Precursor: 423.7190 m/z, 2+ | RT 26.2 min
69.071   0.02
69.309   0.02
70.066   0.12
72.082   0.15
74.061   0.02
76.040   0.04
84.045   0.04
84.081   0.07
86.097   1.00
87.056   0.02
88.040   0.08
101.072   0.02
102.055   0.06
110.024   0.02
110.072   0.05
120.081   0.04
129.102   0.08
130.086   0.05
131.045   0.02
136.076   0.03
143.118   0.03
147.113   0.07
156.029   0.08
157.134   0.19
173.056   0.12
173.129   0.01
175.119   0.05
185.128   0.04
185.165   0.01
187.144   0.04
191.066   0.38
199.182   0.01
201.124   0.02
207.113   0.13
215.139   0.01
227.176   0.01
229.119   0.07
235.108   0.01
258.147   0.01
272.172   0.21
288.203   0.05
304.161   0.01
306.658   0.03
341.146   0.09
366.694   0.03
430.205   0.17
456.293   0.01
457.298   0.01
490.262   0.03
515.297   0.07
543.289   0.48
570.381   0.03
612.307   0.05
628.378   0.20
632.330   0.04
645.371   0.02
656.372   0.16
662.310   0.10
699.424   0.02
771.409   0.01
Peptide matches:
1. RSGELIDG | high
Molecular formula: C34H59N11O14
Calculated monoisotopic mass: 845.4243 Da
Backbone bonds with an ion: 4 of 7
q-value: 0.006
Precursor neutral mass: 845.423 Da
Order not fixed by the main ion series: R1-E4
Peak annotations:
- y1+, 76.04
- imm(E-H2O), 84.05
- imm(L/I), 86.10
- imm(D), 88.04
- imm(E), 102.06
- y2-H2O+, 173.06
- y2+, 191.07
- internal LI-CO, 199.18
- internal ID-CO, 201.12
- internal LI, 227.18
- internal ID, 229.12
- b4+, 430.21
- a5+, 515.30
- b5+, 543.29
- a6+, 628.38
- b6+, 656.37
- b7+, 771.41

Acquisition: The biological material was derived from Methylocystis hydrogenophila. The sample: strain: SC2; material: cells. Digestion enzyme: trypsin. MS instrument: Q Exactive.